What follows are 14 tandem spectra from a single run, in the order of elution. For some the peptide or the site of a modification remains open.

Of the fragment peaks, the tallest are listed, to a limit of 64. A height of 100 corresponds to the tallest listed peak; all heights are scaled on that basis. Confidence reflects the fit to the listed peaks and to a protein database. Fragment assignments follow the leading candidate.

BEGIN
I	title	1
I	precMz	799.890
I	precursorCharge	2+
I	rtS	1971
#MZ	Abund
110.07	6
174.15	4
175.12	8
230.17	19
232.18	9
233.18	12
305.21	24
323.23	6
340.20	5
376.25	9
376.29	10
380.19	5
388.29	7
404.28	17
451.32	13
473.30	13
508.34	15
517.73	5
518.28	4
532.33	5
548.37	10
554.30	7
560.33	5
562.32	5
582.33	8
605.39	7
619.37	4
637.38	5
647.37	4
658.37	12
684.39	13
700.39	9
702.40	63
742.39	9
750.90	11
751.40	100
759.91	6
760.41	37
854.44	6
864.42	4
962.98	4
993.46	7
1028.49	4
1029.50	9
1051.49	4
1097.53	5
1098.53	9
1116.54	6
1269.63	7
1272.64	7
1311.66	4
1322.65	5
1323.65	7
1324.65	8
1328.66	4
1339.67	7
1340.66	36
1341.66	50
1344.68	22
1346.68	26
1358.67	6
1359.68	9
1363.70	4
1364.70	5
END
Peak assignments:
- 451.32: y1 +K[TMTpro]
- 508.34: y2 +G
- 637.38: y3 +E
- 854.44: y5 +GC[Carbamidomethyl]
- 1028.49: y7 +SS
- 404.28: b1 +[TMTpro]-V
- 619.37: y3-H2O
- 1097.53: y8-H3PO4
- 473.30: b2-H3PO4
- 560.33: b3-H3PO4
- 647.37: b4-H3PO4
- 864.42: b6-H3PO4
- 993.46: b7-H3PO4
- 376.29: a1
- 750.90: precursor-H3PO4++
- 305.21: cleaved tag
Likeliest peptide: [TMTpro]-VS[Phospho]SSGC[Carbamidomethyl]EGK[TMTpro] - highly likely, 95%
Formula: C50[13C]14H110N13[15N]4O25PS; Taxon: Homo sapiens; Stretches of unproven order: G5-C6

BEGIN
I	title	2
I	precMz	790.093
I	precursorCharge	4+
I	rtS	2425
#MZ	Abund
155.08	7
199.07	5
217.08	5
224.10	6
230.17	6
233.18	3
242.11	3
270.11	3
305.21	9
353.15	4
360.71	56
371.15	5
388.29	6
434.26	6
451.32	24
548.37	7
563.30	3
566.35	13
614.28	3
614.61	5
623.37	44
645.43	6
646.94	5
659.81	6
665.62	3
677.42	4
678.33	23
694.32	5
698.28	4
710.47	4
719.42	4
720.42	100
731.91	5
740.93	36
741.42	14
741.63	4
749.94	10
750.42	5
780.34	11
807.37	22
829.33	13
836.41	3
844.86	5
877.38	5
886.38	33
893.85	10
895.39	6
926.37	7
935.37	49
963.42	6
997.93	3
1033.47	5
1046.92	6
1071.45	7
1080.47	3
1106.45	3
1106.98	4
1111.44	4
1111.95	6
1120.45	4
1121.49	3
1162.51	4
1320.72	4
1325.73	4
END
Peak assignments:
- 451.32: y1 +K[TMTpro]
- 566.35: y2 +D
- 623.37: y3 +G
- 720.42: y4 +P
- 360.71: y4++
- 997.93: y15++
- 665.62: y15+++
- 434.26: b1 +[TMTpro]-E
- 563.30: b2 +E
- 678.33: b3 +D
- 807.37: b4 +E
- 1033.47: b6 +PE
- 1162.51: b7 +E
- 659.81: b8++ +R
- 829.33: b11++ +S[Phospho]GD
- 893.85: b12++ +E
- 694.32: b9-H3PO4++
- 780.34: b11-H3PO4++
- 844.86: b12-H3PO4++
- 935.37: b13-H3PO4++
- 1120.45: b17-H3PO4++
- 155.08: PG internal
- 199.07: SE-H2O internal
- 217.08: SE internal
- 224.10: PGS-H2O internal
- 242.11: PGS internal
- 270.11: PGD internal
- 371.15: PGSE internal
- 305.21: cleaved tag
Likeliest peptide: [TMTpro]-EEDEPEERS[Phospho]GDET[Phospho]PGSEVPGDK[TMTpro] isolated at M+1 - more likely than not, 65%; or [TMTpro]-EEDEPEERS[Phospho]GDETPGS[Phospho]EVPGDK[TMTpro] isolated at M+1 - less likely, 35%
The fragments leave the site open.
Taxon: Homo sapiens

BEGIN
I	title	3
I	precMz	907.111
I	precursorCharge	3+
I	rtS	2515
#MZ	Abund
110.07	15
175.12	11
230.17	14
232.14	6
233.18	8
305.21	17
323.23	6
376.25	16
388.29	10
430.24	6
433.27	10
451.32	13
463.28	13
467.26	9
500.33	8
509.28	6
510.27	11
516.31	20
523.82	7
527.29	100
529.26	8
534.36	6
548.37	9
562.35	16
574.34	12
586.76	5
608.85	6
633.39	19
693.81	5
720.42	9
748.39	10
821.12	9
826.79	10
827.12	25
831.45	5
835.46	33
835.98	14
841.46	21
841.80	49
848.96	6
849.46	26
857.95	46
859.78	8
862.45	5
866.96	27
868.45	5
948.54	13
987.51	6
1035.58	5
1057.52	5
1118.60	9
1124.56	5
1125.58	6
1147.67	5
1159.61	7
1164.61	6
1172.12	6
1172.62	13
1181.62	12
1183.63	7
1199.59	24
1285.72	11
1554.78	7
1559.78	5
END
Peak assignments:
- 175.12: y1 +R
- 232.14: y2 +G
- 430.24: y4 +PT
- 527.29: y5 +P
- 523.82: y7++ +SK[TMTpro]
- 1147.67: y8 +T
- 574.34: y8++
- 376.25: b1 +[TMTpro]-A
- 463.28: b2 +S
- 562.35: b3 +V
- 633.39: b4 +A
- 720.42: b5 +S
- 849.46: b6 +E
- 948.54: b7 +V
- 509.28: y5-H2O
- 510.27: y5-NH3
- 608.85: y9-H3PO4++
- 831.45: b6-H2O
- 1118.60: b9-H2O
- 534.36: a3
- 305.21: cleaved tag
Likeliest peptide: [TMTpro]-ASVASEVSTTS[Phospho]S[Phospho]TSK[TMTpro]PPTGR isolated at M+1 - about even, 55%; or [TMTpro]-ASVASEVST[Phospho]TSS[Phospho]TSK[TMTpro]PPTGR isolated at M+1 - less likely, 15%; or [TMTpro]-ASVASEVS[Phospho]TTSS[Phospho]TSK[TMTpro]PPTGR isolated at M+1 - less likely, 10%; or [TMTpro]-ASVASEVSTT[Phospho]SS[Phospho]TSK[TMTpro]PPTGR isolated at M+1 - less likely, 10%
The fragments leave the site open.
Taxon: Homo sapiens

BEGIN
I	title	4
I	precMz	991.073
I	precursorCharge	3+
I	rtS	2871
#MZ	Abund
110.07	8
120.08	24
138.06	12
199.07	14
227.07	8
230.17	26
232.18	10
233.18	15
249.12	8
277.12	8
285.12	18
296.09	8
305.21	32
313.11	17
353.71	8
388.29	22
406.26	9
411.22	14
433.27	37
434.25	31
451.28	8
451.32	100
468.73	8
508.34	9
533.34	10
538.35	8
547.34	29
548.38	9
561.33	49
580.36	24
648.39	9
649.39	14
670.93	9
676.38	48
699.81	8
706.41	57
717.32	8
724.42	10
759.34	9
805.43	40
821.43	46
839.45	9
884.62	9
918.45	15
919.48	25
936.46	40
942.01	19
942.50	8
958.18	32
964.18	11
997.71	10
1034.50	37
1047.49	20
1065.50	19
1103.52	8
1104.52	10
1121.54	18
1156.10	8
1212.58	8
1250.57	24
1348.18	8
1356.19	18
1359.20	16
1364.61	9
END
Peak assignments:
- 451.32: y1 +K[TMTpro]
- 580.36: y2 +E
- 547.34: b2 +[TMTpro]-EL
- 676.38: b3 +E
- 805.43: b4 +E
- 919.48: b5 +N
- 1034.50: b6 +D
- 1121.54: b7 +S
- 1250.57: b8 +E
- 1364.61: b9 +N
- 649.39: y3-H3PO4
- 706.41: y4-H3PO4
- 353.71: y4-H3PO4++
- 821.43: y5-H3PO4
- 411.22: y5-H3PO4++
- 936.46: y6-H3PO4
- 468.73: y6-H3PO4++
- 1065.50: y7-H3PO4
- 1103.52: b7-H2O
- 406.26: a1
- 648.39: a3
- 249.12: EF-CO internal
- 277.12: EF internal
- 120.08: imm F
- 305.21: cleaved tag
- 1104.52: b7-H2O M+1
Likeliest peptide: [TMTpro]-ELEENDSENS[Phospho]EFEDDGS[Phospho]EK[TMTpro] isolated at M+1 - almost certain, 99%
Formula: C103[13C]14H180N24[15N]4O57P2; Taxon: Homo sapiens; Stretches of unproven order: E1-L2, S10-S17

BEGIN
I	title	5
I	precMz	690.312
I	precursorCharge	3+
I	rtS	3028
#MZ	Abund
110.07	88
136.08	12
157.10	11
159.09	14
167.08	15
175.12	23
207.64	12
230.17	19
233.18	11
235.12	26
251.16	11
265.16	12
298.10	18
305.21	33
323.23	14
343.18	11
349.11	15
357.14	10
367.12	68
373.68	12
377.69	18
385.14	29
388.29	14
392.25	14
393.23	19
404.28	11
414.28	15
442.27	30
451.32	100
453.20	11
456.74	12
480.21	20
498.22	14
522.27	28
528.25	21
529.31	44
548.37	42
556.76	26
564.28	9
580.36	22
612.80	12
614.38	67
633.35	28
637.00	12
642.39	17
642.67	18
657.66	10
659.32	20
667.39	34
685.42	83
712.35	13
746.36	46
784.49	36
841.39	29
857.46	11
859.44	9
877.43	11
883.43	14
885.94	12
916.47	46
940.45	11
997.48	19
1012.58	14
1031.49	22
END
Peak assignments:
- 175.12: y1 +R
- 393.23: y3 +AF
- 522.27: y4 +E
- 659.32: y5 +H
- 746.36: y6 +S
- 373.68: y6++
- 859.44: y7 +L
- 916.47: y8 +G
- 1031.49: y9 +N[Deamidated]
- 442.27: b1 +[TMTpro]-H
- 343.18: b3++ +QD
- 377.69: b4-H3PO4++
- 940.45: b5-H3PO4
- 528.25: b6-H3PO4++
- 556.76: b7-H3PO4++
- 414.28: a1
- 657.66: precursor-H3PO4+++
- 110.07: imm H
- 159.09: imm W
- 305.21: cleaved tag
Likeliest peptide: [TMTpro]-HQDS[Phospho]WN[Deamidated]GLSHEAFR - highly likely, 90%
Formula: C81[13C]7H127N24[15N]2O30P; Taxon: Homo sapiens; Stretches of unproven order: Q2-D3, S4-W5, A12-F13

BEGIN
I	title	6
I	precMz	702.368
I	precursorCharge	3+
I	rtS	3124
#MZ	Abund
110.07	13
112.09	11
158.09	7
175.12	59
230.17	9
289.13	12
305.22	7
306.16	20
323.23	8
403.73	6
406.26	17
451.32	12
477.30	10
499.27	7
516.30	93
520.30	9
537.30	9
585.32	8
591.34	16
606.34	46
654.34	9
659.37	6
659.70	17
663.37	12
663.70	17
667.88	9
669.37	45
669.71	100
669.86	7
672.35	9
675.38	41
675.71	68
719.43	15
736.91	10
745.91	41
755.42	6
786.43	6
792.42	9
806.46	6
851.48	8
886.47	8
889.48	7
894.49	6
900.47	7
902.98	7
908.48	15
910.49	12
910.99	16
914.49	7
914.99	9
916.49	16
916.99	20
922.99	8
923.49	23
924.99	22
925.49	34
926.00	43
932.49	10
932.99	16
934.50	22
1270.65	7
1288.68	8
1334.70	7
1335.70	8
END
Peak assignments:
- 175.12: y1 +R
- 306.16: y2 +M
- 516.30: y4 +PI
- 406.26: b1 +[TMTpro]-T
- 477.30: b2 +A
- 606.34: b3 +E
- 719.43: b4 +I
- 806.46: b5 +S
- 667.88: b10++
- 158.09: y1-NH3
- 289.13: y2-NH3
- 499.27: y4-NH3
- 585.32: y5-H3PO4
- 672.35: y6-H3PO4
- 659.37: b10-NH3++
- 745.91: b12-H3PO4++
- 916.49: b15-H3PO4++
- 669.37: precursor-H3PO4+++
- 112.09: imm R-NH3
- 305.22: cleaved tag
- 669.71: precursor-H3PO4+++ M+1
- 916.99: b15-H3PO4++ M+1
Likeliest peptide: [TMTpro]-TAEISSTALRSS[Phospho]PIMR isolated at M+1 - highly likely, 95%
Formula: C79[13C]7H152N23[15N]2O31PS; Taxon: Homo sapiens; Stretches of unproven order: S6-R10, S11-S12, P13-I14

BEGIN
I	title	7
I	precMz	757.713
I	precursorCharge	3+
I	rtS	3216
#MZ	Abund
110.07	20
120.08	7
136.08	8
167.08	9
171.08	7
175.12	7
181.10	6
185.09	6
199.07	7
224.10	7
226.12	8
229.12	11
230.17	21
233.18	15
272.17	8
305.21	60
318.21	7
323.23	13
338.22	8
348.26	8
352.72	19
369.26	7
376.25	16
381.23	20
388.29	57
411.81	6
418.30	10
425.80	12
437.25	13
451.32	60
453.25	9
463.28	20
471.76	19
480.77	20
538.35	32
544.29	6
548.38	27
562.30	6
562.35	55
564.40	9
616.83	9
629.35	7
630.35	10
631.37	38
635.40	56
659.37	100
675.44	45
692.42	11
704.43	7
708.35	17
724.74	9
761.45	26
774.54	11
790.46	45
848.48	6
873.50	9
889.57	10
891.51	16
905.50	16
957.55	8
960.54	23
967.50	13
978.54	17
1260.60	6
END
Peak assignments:
- 451.32: y1 +K[TMTpro]
- 538.35: y2 +S
- 635.40: y3 +P
- 318.21: y3++
- 376.25: b1 +[TMTpro]-A
- 463.28: b2 +S
- 562.35: b3 +V
- 675.44: b4 +L
- 790.46: b5 +D
- 891.51: b6 +T
- 978.54: b7 +S
- 704.43: y4-H3PO4
- 352.72: y4-H3PO4++
- 761.45: y5-H3PO4
- 381.23: y5-H3PO4++
- 848.48: y6-H3PO4
- 905.50: y7-H3PO4
- 453.25: y7-H3PO4++
- 873.50: b6-H2O
- 960.54: b7-H2O
- 348.26: a1
- 167.08: PS-H2O internal
- 185.09: PS internal
- 229.12: LD internal
- 305.21: cleaved tag
Likeliest peptide: [TMTpro]-ASVLDTSMSAGSGS[Phospho]PSK[TMTpro] isolated at M+1 - almost certain, 99%
Formula: C79[13C]14H159N20[15N]4O36PS; Taxon: Homo sapiens; Stretches of unproven order: M8-S14

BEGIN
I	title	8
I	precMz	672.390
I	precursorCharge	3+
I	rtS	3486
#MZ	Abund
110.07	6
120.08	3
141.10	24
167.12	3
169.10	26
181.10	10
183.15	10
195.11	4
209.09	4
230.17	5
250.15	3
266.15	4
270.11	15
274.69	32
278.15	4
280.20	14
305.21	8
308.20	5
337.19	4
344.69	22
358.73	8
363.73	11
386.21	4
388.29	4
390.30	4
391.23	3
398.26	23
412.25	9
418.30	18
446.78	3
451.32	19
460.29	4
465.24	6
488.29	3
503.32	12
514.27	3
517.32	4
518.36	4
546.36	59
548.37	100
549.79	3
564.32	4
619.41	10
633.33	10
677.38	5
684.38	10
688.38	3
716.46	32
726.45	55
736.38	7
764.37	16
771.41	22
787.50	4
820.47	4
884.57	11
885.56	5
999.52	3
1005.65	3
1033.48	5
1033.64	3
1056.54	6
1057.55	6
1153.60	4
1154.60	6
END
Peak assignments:
- 451.32: y1 +K[TMTpro]
- 548.37: y2 +P
- 274.69: y2++
- 619.41: y3 +A
- 716.46: y4 +P
- 358.73: y4++
- 787.50: y5 +A
- 418.30: b1 +[TMTpro]-L
- 546.36: b2 +Q
- 726.45: b4-H3PO4
- 1033.64: b7-H3PO4
- 390.30: a1
- 518.36: a2
- 141.10: PA-CO internal
- 167.12: PP-CO internal
- 169.10: PA internal
- 195.11: PP internal
- 266.15: PAP internal
- 308.20: PPI internal
- 337.19: PAPA internal
- 305.21: cleaved tag
Likeliest peptide: [TMTpro]-LQPT[Phospho]PPIPAPAPK[TMTpro] - almost certain, 99%
Formula: C79[13C]14H154N17[15N]4O25P; Taxon: Homo sapiens; Stretches of unproven order: P3-P8

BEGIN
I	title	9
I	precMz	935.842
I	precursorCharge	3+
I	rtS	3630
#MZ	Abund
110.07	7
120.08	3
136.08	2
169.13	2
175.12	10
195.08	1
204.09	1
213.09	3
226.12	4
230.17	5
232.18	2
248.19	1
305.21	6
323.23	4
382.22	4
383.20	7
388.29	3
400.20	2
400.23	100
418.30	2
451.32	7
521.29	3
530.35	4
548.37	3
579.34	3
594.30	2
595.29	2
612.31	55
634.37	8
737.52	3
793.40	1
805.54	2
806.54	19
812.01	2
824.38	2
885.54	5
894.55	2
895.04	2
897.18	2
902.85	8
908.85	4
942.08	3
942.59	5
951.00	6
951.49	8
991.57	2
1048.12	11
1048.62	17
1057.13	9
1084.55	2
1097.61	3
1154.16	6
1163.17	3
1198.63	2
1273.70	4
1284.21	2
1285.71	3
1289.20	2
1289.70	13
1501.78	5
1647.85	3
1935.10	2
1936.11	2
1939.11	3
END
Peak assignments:
- 175.12: y1 +R
- 400.23: y3 +PQ
- 612.31: y5 +PD
- 824.38: y7 +PD
- 1084.55: y9 +FL
- 1647.85: y15
- 951.00: y17++ +PR
- 737.52: b1 +[TMTpro]-K[TMTpro]
- 579.34: b4++ +S[Phospho]PR
- 382.22: y3-H2O
- 383.20: y3-NH3
- 594.30: y5-H2O
- 595.29: y5-NH3
- 806.54: b2-H3PO4
- 530.35: b4-H3PO4++
- 812.01: b10-H3PO4++
- 885.54: b11-H3PO4++
- 942.08: b12-H3PO4++
- 1048.12: b14-H3PO4++
- 1154.16: b16-H3PO4++
- 902.85: precursor-H3PO4+++
- 213.09: PD internal
- 226.12: PQ internal
- 120.08: imm F
- 305.21: cleaved tag
- 942.59: b12-H3PO4++ M+1
- 951.49: y17++ M+1
- 1048.62: b14-H3PO4++ M+1
Likeliest peptide: [TMTpro]-K[TMTpro]S[Phospho]PRPAGPQLFLPDPDPQR isolated at M+1 - almost certain, 99%
Formula: C111[13C]14H201N30[15N]4O36P; Taxon: Homo sapiens; Stretches of unproven order: P3-R4, P5-L10, F11-L12, P13-D14, P15-D16, P17-Q18

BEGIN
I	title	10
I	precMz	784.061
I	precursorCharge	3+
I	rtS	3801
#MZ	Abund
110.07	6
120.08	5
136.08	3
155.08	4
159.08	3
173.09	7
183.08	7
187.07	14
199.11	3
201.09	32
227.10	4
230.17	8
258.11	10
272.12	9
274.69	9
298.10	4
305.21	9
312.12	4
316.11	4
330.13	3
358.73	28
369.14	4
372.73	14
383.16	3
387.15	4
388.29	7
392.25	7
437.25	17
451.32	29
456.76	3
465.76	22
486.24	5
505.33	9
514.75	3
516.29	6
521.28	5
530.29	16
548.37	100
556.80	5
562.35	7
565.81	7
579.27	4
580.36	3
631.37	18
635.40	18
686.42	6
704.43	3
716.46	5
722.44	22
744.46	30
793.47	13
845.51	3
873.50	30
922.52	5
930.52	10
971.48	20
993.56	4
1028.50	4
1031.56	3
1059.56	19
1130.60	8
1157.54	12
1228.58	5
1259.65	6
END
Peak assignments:
- 451.32: y1 +K[TMTpro]
- 548.37: y2 +P
- 274.69: y2++
- 635.40: y3 +S
- 722.44: y4 +S
- 793.47: y5 +A
- 922.52: y6 +E
- 993.56: y7 +A
- 392.25: b1 +[TMTpro]-S
- 505.33: b2 +L
- 562.35: b3 +G
- 971.48: b6 +S[Phospho]LE
- 1028.50: b7 +G
- 1157.54: b8 +E
- 1228.58: b9 +A
- 704.43: y4-H2O
- 631.37: b4-H3PO4
- 744.46: b5-H3PO4
- 873.50: b6-H3PO4
- 930.52: b7-H3PO4
- 1059.56: b8-H3PO4
- 1130.60: b9-H3PO4
- 1259.65: b10-H3PO4
- 159.08: AS internal
- 173.09: EA-CO internal
- 183.08: EA-H2O internal
- 187.07: EG internal
- 201.09: EA internal
- 258.11: GEA internal
- 272.12: AEA internal
- 298.10: EGE-H2O internal
- 312.12: EAE-H2O internal
- 316.11: EGE internal
- 330.13: EAE internal
- 387.15: EGEA internal
- 305.21: cleaved tag
Likeliest peptide: [TMTpro]-SLGS[Phospho]LEGEAEAEASSPK[TMTpro] - almost certain, 99%
Formula: C84[13C]14H163N20[15N]4O39P; Taxon: Homo sapiens; Stretches of unproven order: S4-E6

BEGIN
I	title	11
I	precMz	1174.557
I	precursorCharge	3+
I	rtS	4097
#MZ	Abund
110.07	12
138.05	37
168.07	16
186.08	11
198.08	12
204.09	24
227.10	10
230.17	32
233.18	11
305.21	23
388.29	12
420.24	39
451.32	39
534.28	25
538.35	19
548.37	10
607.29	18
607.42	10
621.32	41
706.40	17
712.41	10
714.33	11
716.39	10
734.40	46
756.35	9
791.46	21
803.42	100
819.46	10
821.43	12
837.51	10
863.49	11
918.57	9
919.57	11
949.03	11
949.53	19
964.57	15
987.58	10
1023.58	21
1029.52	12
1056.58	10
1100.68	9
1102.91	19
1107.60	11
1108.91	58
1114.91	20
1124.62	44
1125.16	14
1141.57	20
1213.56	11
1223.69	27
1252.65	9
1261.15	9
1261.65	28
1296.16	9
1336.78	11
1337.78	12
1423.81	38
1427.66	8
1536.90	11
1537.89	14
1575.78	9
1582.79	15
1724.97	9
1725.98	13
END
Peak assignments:
- 451.32: y1 +K[TMTpro]
- 607.42: y2 +R
- 837.51: y4 +TE
- 1023.58: y6 +GE
- 1124.62: y7 +T
- 1223.69: y8 +V
- 1336.78: y9 +L
- 1423.81: y10 +S
- 712.41: y10++
- 1536.90: y11 +I
- 1724.97: y13 +ST
- 949.03: y15++ +TA
- 420.24: b1 +[TMTpro]-D
- 534.28: b2 +N
- 621.32: b3 +S
- 734.40: b4 +I
- 949.53: y5-NH3
- 1107.60: y7-NH3
- 1261.15: y21-H3PO4++
- 716.39: b4-H2O
- 803.42: b5-H3PO4
- 1029.52: b7-H3PO4
- 706.40: a4
- 227.10: PE internal
- 305.21: cleaved tag
- 1261.65: y21-H3PO4++ M+1
- 1337.78: y9 M+1
- 1537.89: y11 M+1
- 1725.98: y13 M+1
Likeliest peptide: [TMTpro]-DNSIS[Phospho]PES[Phospho]DVDTASTISLVTGETERK[TMTpro] isolated at M+2 - highly likely, 95%
Formula: C128[13C]14H239N33[15N]4O61P2; Taxon: Homo sapiens; Stretches of unproven order: S5-D11, T12-A13, S14-T15, G21-E22, T23-E24

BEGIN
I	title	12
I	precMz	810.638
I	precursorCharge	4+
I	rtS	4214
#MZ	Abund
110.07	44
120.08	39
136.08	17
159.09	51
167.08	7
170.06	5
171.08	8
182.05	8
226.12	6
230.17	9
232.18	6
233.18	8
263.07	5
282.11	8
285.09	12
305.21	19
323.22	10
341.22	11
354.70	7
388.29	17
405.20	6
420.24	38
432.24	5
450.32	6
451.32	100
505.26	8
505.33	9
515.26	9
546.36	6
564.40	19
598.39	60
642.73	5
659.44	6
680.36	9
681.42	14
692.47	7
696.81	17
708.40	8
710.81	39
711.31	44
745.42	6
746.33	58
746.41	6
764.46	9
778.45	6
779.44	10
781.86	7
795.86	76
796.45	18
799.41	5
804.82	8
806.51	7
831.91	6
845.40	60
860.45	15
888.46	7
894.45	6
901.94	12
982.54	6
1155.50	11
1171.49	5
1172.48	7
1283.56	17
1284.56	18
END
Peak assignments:
- 451.32: y1 +K[TMTpro]
- 598.39: y2 +F
- 745.42: y3 +M[Oxidation]
- 860.45: y4 +D
- 420.24: b1 +[TMTpro]-D
- 680.36: b3 +PY
- 1155.50: b7
- 1283.56: b9 +GA
- 710.81: b10++ +H
- 746.33: b11++ +A
- 795.86: b12++ +V
- 845.40: b13++ +V
- 901.94: b14++ +I
- 681.42: y3-CH4SO
- 796.45: y4-CH4SO
- 515.26: y5-NH3++
- 263.07: DM[Oxidation] internal
- 110.07: imm H
- 120.08: imm F
- 136.08: imm Y
- 159.09: imm W
- 305.21: cleaved tag
- 711.31: b10++ M+1
- 1284.56: b9 M+1
Likeliest peptide: [TMTpro]-DPYEAC[Carbamidomethyl]DGAHAVVIC[Carbamidomethyl]TEWDM[Oxidation]FK[TMTpro] isolated at M+1 - almost certain, 99%
Formula: C130[13C]14H214N30[15N]4O44S3; Taxon: Homo sapiens; Stretches of unproven order: P2-Y3, E4-D7, G8-A9, C15-W18

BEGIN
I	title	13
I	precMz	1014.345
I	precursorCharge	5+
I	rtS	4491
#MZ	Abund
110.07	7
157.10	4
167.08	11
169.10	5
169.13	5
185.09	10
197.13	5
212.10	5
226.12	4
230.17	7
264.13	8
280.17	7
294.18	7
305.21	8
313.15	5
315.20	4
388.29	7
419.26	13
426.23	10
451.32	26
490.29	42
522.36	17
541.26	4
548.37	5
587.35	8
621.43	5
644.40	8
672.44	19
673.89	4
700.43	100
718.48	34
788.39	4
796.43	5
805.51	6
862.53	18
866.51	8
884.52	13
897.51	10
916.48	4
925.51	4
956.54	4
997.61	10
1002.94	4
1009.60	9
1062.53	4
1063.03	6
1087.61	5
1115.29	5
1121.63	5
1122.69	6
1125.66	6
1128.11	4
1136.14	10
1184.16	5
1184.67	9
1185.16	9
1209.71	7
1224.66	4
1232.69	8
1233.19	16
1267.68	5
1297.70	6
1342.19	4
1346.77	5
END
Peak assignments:
- 451.32: y1 +K[TMTpro]
- 522.36: y2 +A
- 621.43: y3 +V
- 718.48: y4 +P
- 805.51: y5 +S
- 862.53: y6 +G
- 1009.60: y7 +F
- 1122.69: y8 +L
- 1209.71: y9 +S
- 1346.77: y10 +H
- 673.89: y10++
- 1184.16: y19++
- 1232.69: y20++ +P
- 419.26: b1 +[TMTpro]-N
- 490.29: b2 +A
- 587.35: b3 +P
- 700.43: b4 +L
- 884.52: b6 +PS
- 997.61: b7 +L
- 1125.66: b8 +Q
- 1297.70: b10 +N[Deamidated]G
- 1267.68: y21-NH3++
- 866.51: b6-H2O
- 1342.19: b20-H2O++
- 672.44: a4
- 157.10: PS-CO internal
- 167.08: PS-H2O internal
- 169.10: AP internal
- 169.13: PV-CO internal
- 185.09: PS internal
- 197.13: PV internal
- 212.10: PN internal
- 226.12: PQ internal
- 426.23: PSLQ internal
- 541.26: PSLQN[Deamidated] internal
- 644.40: PNK[TMTpro] internal
- 110.07: imm H
- 305.21: cleaved tag
- 1233.19: y20++ M+1
Likeliest peptide: [TMTpro]-NAPLPSLQN[Deamidated]GPNT[Phospho]PNK[TMTpro]PSSPPPPQQFVVQHSLFGSPVAK[TMTpro] - more likely than not, 80%; or something unlisted - less likely, 20%

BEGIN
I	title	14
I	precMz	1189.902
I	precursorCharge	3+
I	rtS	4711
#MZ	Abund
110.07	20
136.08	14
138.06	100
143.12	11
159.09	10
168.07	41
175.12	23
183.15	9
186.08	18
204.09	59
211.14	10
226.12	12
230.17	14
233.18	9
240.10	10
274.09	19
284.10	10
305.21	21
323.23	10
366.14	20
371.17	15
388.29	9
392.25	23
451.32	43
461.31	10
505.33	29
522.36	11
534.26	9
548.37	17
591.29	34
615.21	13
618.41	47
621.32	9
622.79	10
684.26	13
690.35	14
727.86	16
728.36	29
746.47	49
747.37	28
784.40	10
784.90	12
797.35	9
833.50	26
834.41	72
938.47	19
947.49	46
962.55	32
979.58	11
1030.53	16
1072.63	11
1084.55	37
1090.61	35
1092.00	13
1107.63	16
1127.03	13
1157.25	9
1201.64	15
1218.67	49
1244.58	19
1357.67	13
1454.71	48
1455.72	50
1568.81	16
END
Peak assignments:
- 175.12: y1 +R
- 534.26: y5
- 591.29: y6 +G
- 690.35: y7 +V
- 747.37: y8 +G
- 834.41: y9 +S
- 947.49: y10 +L
- 1084.55: y11 +H
- 1244.58: y12 +C[Carbamidomethyl]
- 622.79: y12++
- 1357.67: y13 +L
- 1454.71: y14 +P
- 727.86: y14++
- 784.40: y15++ +L
- 392.25: b1 +[TMTpro]-S
- 505.33: b2 +L
- 618.41: b3 +L
- 746.47: b4 +Q
- 833.50: b5 +S
- 962.55: b6 +E
- 1090.61: b7 +Q
- 1218.67: b8 +Q
- 1201.64: b8-NH3
- 183.15: LP-CO internal
- 211.14: LP internal
- 226.12: QP internal
- 371.17: PLC[Carbamidomethyl] internal
- 621.32: PLC[Carbamidomethyl]HL internal
- 110.07: imm H
- 159.09: imm W
- 305.21: cleaved tag
- 784.90: y15++ M+1
- 1455.72: y14 M+1
Likeliest peptide: [TMTpro]-SLLQSEQQPS[Phospho]WTDDLPLC[Carbamidomethyl]HLSGVGSASNR isolated at M+1 - more likely than not, 70%; or [TMTpro]-SLLQSEQQPSWT[Phospho]DDLPLC[Carbamidomethyl]HLSGVGSASNR isolated at M+1 - less likely, 25%
The fragments leave the site open.
Taxon: Homo sapiens

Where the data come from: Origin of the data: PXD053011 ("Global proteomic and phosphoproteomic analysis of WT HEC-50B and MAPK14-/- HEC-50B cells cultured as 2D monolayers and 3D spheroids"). Sample origin: Homo sapiens. Experimental condition: strain: HEC-50B; material: cells; time: 12 days culture; extract: phosphopeptides (Fe-NTA enrichment); mixed conditions: wild type and MAPK14 knockout, 2D monolayer and 3D spheroid; fraction: 1. The sample was digested using trypsin. The instrument was Orbitrap Exploris 480, and the fragmentation method was HCD.